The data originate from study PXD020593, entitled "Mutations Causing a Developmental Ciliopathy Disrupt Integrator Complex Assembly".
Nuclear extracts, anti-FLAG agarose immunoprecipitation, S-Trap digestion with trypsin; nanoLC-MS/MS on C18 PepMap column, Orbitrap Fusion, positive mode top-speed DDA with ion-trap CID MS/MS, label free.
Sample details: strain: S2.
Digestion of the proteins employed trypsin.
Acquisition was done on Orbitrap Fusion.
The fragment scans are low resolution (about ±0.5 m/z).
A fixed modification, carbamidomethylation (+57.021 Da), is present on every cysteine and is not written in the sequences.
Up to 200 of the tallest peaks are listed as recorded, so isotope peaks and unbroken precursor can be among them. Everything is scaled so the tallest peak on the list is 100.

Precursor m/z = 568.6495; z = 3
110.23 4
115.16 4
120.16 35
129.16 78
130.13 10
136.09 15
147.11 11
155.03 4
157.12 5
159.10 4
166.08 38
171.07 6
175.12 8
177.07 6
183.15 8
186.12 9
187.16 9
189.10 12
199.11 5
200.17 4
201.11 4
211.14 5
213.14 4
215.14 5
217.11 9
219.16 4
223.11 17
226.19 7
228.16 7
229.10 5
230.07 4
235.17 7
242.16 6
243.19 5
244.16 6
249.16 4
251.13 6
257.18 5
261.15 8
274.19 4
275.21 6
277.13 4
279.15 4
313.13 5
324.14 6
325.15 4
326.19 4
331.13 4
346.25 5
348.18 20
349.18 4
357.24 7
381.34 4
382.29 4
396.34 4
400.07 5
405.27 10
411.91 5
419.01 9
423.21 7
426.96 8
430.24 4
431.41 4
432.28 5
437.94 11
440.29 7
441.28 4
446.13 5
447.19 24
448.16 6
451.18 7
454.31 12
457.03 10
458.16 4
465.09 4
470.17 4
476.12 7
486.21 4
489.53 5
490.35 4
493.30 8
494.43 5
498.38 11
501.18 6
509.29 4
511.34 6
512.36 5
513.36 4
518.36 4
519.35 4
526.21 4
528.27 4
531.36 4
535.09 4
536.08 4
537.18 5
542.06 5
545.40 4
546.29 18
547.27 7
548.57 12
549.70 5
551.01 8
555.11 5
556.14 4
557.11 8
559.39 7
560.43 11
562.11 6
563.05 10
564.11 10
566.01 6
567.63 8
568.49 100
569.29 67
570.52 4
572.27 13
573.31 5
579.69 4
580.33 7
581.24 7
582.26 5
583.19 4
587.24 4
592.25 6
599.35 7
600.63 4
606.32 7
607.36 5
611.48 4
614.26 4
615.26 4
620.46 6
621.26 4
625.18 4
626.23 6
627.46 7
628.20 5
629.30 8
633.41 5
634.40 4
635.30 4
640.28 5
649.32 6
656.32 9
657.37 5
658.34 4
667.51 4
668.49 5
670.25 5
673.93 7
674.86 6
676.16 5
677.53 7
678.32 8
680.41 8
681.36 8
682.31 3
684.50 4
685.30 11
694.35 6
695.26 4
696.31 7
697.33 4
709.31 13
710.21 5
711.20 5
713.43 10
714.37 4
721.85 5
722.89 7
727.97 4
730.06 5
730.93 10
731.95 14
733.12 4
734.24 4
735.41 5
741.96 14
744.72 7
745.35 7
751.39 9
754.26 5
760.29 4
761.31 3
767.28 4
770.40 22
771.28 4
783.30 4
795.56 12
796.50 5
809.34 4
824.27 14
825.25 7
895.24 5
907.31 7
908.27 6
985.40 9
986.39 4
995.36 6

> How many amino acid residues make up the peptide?
The peptide is 15 residues long.

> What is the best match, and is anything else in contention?
LKKPINDADYVVSNK
Reliability: 0.99
Lower-ranked matches: none close

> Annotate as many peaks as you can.
y1 +K = 147.11; y2 +N = 261.15; y3 +S = 348.18; y4 +V = 447.19; y5 +V = 546.29; y6 +Y = 709.31; y7 +D = 824.27; y13(2+) = 731.95; b2 +LK = 242.16; b5 +KPI = 580.33; b7(2+) +ND = 405.27; b9(2+) +AD = 498.38; b11(2+) +YV = 629.30; y1-H2O = 129.16; imm(Y) = 136.09; y5+i = 547.27; y6+i = 710.21; y7+i = 825.25

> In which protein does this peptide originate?
Relative of woc, isoform C (row, A0A0B4KER0, Drosophila melanogaster), residues 599 to 613.

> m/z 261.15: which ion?
At m/z 261.15 the ion is y2, which denotes the last 2 residues (NK), charge 1+.

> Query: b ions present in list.
b2, b5, b7, b9 and b11.